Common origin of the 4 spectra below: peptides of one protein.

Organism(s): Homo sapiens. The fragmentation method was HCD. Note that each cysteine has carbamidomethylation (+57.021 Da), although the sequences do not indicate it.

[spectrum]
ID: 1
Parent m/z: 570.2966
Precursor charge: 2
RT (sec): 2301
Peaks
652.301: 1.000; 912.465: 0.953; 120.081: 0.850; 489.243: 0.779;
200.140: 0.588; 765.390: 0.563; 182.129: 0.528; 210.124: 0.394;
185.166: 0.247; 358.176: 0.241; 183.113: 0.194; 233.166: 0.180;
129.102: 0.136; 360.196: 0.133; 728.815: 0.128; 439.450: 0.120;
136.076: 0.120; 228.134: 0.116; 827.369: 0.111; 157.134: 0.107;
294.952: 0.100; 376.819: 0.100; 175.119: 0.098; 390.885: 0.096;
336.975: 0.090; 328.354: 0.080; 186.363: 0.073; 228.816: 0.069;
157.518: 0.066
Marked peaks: 175.119 = y1; 360.196 = y3; 489.243 = y4; 652.301 = y5; 765.390 = y6; 912.465 = y7; 228.134 = b2; 210.124 = b2-H2O; 358.176 = b3-NH3; 200.140 = a2; 120.081 = imm. F; 136.076 = imm. Y
Candidate: QVFLYENAR
Confidence in the match: 0.99

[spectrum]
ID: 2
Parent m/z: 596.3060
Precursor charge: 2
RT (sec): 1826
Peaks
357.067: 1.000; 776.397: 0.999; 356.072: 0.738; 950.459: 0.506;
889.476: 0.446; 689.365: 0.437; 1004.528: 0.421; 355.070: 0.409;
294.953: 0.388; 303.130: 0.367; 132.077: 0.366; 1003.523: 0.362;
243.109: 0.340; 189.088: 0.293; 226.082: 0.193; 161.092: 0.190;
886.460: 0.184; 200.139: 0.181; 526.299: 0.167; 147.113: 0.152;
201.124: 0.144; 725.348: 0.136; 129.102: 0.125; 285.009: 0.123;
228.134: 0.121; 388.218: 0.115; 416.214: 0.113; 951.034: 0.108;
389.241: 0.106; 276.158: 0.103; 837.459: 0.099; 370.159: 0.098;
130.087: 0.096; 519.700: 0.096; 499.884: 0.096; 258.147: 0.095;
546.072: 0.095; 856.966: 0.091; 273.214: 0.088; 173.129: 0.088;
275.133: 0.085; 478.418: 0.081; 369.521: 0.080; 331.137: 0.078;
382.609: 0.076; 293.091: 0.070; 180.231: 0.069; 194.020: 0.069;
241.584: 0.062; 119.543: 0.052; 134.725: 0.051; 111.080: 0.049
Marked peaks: 147.113 = y1; 276.158 = y2; 389.241 = y3; 526.299 = y4; 689.365 = y5; 776.397 = y6; 889.476 = y7; 1003.523 = y8; 189.088 = b2; 303.130 = b3; 416.214 = b4; 129.102 = y1-H2O; 130.087 = y1-NH3; 258.147 = y2-H2O; 161.092 = a2; 275.133 = a3; 388.218 = a4; 1004.528 = y8+i
Candidate: TSNLSYHLEK
Confidence in the match: 0.99

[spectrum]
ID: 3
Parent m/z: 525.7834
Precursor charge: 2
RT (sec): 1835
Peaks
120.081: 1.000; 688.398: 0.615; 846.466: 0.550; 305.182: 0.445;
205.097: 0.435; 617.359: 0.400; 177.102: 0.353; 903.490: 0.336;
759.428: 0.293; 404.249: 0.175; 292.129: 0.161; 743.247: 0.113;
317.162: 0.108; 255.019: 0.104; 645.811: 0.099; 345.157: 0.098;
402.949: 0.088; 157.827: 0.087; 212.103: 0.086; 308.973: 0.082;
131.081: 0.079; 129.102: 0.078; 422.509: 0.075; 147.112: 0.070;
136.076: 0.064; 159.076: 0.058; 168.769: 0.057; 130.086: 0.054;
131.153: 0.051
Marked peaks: 147.112 = y1; 305.182 = y3; 404.249 = y4; 617.359 = y6; 688.398 = y7; 759.428 = y8; 846.466 = y9; 903.490 = y10; 205.097 = b2; 292.129 = b3; 129.102 = y1-H2O; 130.086 = y1-NH3; 345.157 = b4-H2O; 177.102 = a2; 131.081 = int SA-CO; 159.076 = int SA; 120.081 = imm. F
Candidate: FGSAANVVSAK
Confidence in the match: 0.99

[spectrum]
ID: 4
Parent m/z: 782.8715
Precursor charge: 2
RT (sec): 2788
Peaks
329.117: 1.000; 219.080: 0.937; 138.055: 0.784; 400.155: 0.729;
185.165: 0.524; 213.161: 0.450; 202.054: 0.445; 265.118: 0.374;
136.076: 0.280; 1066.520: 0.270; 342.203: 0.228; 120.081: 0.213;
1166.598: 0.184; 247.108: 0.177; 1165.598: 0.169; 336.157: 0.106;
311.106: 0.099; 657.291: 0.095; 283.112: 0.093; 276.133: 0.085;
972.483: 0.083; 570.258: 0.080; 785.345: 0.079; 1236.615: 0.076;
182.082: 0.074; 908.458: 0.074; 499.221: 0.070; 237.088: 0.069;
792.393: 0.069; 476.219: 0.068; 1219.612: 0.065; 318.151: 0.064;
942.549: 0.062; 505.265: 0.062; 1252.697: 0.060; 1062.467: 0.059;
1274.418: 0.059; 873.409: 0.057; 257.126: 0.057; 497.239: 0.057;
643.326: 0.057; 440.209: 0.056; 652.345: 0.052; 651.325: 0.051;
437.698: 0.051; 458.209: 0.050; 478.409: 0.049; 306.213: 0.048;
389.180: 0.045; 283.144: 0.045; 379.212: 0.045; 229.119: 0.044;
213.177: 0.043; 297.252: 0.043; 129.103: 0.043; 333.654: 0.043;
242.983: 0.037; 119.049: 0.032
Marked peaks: 182.082 = y1; 329.117 = y2; 400.155 = y3; 499.221 = y4; 570.258 = y5; 657.291 = y6; 785.345 = y7; 213.161 = b2; 342.203 = b3; 505.265 = b4; 908.458 = b7; 1066.520 = b9; 1165.598 = b10; 1236.615 = b11; 265.118 = y2-CH4SO; 311.106 = y2-H2O; 336.157 = y3-CH4SO; 1219.612 = b11-NH3; 185.165 = a2; 219.080 = int AM(+15.99); 229.119 = int VE; 257.126 = int QQ; 276.133 = int FQ; 318.151 = int VAM(+15.99); 120.081 = imm. F; 136.076 = imm. Y; 1166.598 = b10+i
Candidate: LVEYFQQSAVAM(+15.99)Y
Confidence in the match: 0.99

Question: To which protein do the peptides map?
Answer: E3 SUMO-protein ligase ZBED1 (ZBED1, O96006).

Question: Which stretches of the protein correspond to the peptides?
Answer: TSNLSYHLEK (60-69), LVEYFQQSAVAMY (318-330), FGSAANVVSAK (622-632), QVFLYENAR (644-652).

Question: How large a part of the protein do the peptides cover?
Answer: Of 694 residues, they cover 43 (6%).